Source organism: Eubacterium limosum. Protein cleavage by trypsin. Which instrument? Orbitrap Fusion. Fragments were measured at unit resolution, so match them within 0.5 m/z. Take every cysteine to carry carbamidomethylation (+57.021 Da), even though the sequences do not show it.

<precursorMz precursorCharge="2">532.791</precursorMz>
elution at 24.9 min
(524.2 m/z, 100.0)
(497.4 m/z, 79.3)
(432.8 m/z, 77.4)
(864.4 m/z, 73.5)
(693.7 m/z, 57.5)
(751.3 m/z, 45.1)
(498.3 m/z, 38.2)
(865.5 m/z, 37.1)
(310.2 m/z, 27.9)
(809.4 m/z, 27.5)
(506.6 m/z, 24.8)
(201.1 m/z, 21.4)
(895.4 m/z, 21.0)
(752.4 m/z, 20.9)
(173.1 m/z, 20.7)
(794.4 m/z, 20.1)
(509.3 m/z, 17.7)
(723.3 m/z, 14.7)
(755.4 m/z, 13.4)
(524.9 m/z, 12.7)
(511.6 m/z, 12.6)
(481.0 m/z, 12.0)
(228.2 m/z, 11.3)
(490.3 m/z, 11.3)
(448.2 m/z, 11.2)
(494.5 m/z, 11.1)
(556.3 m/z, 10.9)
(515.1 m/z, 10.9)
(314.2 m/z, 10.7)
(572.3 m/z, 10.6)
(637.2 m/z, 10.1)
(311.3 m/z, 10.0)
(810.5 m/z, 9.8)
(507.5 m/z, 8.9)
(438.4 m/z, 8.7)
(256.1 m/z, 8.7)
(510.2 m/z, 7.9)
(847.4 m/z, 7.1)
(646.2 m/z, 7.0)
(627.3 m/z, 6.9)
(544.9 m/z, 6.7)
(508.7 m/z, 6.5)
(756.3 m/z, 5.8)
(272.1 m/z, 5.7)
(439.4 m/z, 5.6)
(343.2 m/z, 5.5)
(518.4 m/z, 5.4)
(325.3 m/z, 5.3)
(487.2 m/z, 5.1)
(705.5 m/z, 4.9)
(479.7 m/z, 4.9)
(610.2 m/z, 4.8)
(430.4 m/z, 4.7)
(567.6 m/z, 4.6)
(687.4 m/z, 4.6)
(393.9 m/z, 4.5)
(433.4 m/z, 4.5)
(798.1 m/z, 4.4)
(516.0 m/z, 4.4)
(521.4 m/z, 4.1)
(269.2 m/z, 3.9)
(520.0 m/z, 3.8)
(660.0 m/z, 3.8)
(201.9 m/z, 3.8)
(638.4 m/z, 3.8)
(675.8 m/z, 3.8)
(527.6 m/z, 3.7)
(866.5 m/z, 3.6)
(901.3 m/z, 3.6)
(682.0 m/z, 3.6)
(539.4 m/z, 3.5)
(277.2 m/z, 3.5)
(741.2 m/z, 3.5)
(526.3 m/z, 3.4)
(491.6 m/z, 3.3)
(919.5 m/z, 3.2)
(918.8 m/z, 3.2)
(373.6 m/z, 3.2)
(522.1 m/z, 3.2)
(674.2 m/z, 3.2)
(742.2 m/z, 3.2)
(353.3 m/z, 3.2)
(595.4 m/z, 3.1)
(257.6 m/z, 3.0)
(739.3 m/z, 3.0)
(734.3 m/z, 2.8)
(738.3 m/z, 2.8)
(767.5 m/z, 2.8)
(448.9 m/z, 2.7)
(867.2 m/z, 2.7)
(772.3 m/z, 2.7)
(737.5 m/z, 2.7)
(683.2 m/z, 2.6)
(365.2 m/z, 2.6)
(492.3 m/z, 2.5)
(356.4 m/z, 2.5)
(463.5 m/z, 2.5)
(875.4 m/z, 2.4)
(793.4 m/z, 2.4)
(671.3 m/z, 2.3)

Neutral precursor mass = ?
1063.567 Da. Working: subtract the proton mass 1.00728 from the m/z, then multiply by 2.

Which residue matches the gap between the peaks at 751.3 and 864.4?
The residue mass of leucine or isoleucine (L/I) is 113.1, which matches the gap of 113.1.

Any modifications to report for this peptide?
No, none to report.

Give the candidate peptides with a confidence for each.
SILNQAQYK (0.99)

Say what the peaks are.
m/z 173.1: a2
m/z 201.1: b2
m/z 310.2: y2
m/z 314.2: b3
m/z 432.8: y7++
m/z 438.4: y3
m/z 509.3: y4
m/z 510.2: y4 13C
m/z 524.2: parent-H2O++
m/z 556.3: b5
m/z 627.3: b6
m/z 637.2: y5
m/z 638.4: y5 13C
m/z 737.5: b7-H2O
m/z 751.3: y6
m/z 752.4: y6 13C
m/z 755.4: b7
m/z 756.3: b7 13C
m/z 847.4: y7-NH3
m/z 864.4: y7
m/z 865.5: y7 13C

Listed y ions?
y2, y3, y4, y5, y6 and y7.

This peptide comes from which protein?
Uncharacterized protein (B2M23_11395, A0AAC9QUM9), residues 42 to 50.

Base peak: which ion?
It is parent-H2O++ at m/z 524.2: the whole peptide after loss of water.

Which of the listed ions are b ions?
b2, b3, b5, b6 and b7.